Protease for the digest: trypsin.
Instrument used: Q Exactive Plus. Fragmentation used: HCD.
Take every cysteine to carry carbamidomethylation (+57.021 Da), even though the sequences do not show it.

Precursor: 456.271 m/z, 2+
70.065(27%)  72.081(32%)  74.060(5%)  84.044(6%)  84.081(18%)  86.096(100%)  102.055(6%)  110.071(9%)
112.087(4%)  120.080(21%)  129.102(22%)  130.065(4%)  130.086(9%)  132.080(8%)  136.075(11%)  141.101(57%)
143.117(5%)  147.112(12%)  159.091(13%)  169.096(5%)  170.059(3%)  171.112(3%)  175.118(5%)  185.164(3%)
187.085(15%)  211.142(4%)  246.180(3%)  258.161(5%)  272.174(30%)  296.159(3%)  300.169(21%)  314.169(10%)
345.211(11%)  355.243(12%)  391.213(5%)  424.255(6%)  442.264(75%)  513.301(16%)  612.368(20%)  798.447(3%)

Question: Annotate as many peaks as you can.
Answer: 147.112 y(1)+; 345.211 y(3)+; 442.264 y(4)+; 513.301 y(5)+; 612.368 y(6)+; 798.447 y(7)+; 300.169 b(2)+; 129.102 y(1)-H2O+; 130.086 y(1)-NH3+; 424.255 y(4)-H2O+; 391.213 y(7)-NH3++; 272.174 a(2)+; 141.101 internal-AP-CO; 143.117 internal-VA-CO; 169.096 internal-AP; 171.112 internal-VA; 296.159 internal-PPT; 70.065 immonium P; 72.081 immonium V; 74.060 immonium T; 84.081 immonium K-NH3; 86.096 immonium L/I; 159.091 immonium W

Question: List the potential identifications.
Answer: {"LWVAPPTK": 0.99}

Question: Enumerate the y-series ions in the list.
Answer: y1, y3, y4, y5, y6 and y7.